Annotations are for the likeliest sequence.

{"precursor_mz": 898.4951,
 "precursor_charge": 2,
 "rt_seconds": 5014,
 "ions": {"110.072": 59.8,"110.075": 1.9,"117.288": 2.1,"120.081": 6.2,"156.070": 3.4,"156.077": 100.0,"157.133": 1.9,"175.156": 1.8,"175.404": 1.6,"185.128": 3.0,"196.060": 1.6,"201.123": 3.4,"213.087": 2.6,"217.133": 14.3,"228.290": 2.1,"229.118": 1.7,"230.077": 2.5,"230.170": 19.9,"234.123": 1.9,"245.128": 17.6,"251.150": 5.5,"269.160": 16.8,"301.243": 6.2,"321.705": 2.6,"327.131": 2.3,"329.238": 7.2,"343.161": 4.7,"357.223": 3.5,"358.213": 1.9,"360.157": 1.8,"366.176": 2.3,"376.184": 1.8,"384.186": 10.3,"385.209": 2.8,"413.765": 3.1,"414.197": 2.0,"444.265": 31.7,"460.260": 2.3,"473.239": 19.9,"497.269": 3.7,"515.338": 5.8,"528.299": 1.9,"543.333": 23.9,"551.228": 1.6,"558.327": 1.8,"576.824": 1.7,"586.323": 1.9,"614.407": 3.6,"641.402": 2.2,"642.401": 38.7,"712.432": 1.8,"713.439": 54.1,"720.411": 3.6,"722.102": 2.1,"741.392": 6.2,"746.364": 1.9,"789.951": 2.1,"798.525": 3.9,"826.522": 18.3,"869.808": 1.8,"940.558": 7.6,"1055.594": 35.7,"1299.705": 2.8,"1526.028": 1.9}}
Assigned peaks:
156.077	y1 +H
269.160	y2 +L
384.186	y3 +D
497.269	y4 +I
741.392	y6 +PF
329.238	b1 +[+229.1629]-V
444.265	b2 +D
543.333	b3 +V
642.401	b4 +V
713.439	b5 +A
826.522	b6 +I
940.558	b7 +N
1055.594	b8 +D
1299.705	b10 +PF
251.150	y2-H2O
366.176	y3-H2O
301.243	a1
515.338	a3
614.407	a4
798.525	a6
157.133	int AI-CO
185.128	int AI
201.123	int ID-CO
213.087	int DP
217.133	int PF-CO
229.118	int ID
230.077	int ND
245.128	int PF
327.131	int NDP
343.161	int IND
358.213	int PFI
360.157	int DPF
376.184	int FID
385.209	int DVVA
414.197	int AIND
473.239	int DPFI
586.323	int PFIDL
110.072	Imm-H
120.081	Imm-F
230.170	intact tag
Possible identities:
#1 [+229.1629]-VDVVAINDPFIDLH [0.99]
PTMs: a TMT 6/10/11-plex tag on the N-terminus | Elemental formula: C80[13C]4H131N18[15N]O24 | Explained intensity: 91% | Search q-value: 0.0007 | Measured neutral mass: 1794.976 Da

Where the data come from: The sample was taken from Oryctolagus cuniculus. The sample: strain: New Zealand White; material: left ventricular myocardium; tmt channels: daunorubicin-treated and saline control, 3 animals each. The peptides result from digestion with trypsin. Instrument: Q Exactive; fragmentation: HCD.